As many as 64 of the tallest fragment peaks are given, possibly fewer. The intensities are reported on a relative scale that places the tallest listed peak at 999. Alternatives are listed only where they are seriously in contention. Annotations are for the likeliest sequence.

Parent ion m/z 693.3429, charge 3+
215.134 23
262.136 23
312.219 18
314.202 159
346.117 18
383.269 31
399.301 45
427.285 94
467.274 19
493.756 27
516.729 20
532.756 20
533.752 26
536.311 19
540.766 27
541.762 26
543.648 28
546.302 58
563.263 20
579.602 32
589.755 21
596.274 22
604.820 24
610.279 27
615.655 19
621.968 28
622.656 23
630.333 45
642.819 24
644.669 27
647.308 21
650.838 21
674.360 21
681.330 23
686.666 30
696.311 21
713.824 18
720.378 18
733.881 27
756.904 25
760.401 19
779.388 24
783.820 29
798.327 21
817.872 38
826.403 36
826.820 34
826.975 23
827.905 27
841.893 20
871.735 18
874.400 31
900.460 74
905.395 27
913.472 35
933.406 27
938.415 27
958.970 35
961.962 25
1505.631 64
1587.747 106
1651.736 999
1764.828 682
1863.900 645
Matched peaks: 262.136 (y2), 563.263 (y5), 540.766 (y9++), 1651.736 (y14), 1764.828 (y15), 1863.900 (y16), 621.968 (y16+++), 215.134 (b2), 314.202 (b3), 427.285 (b4), 589.755 (y10-NH3++), 817.872 (y14-NH3++), 874.400 (y15-NH3++), 642.819 (b11-NH3++)
Candidate sequences: {"TIVLPETEDM[+15.9949]RTIEATDK": "45%", "TIVLPETEDM[+15.9949]RTLEATDK": "45%"}

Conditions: Enzymatic digestion was performed using trypsin.